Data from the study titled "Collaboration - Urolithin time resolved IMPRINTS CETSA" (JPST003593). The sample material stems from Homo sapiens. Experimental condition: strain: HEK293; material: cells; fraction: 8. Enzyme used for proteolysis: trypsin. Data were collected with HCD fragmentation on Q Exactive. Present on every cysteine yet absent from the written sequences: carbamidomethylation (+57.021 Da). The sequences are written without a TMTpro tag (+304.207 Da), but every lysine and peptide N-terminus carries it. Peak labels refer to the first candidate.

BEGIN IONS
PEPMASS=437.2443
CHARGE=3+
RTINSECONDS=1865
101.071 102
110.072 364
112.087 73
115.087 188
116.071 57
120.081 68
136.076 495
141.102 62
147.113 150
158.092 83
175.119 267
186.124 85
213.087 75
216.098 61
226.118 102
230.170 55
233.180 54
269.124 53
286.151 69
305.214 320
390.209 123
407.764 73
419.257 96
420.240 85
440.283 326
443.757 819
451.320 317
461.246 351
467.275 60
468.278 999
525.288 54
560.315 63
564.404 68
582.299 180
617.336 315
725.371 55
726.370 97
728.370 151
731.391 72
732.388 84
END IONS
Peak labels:
- 175.119: y1
- 390.209: y3
- 461.246: y4
- 560.315: y5
- 617.336: y6
- 468.278: b1
- 158.092: y1-NH3
- 286.151: y2-NH3
- 728.370: y7-NH3
- 440.283: a1
- 216.098: int SQ
- 226.118: int PQ
- 101.071: Imm-Q
- 112.087: Imm-R-NH3
- 136.076: Imm-Y
- 305.214: intact tag
Top candidate: YPQGVASQR (99%)
Chemical formula: C51[13C]7H93N15[15N]2O17; Theoretical neutral mass: 1308.7111 Da; Precursor error: -0.0 ppm; Matched intensity: 54%; Bonds covered: 6 of 8; Observed mass: 1308.711 Da; Residues whose order the peaks leave open: P2-Q3, S7-Q8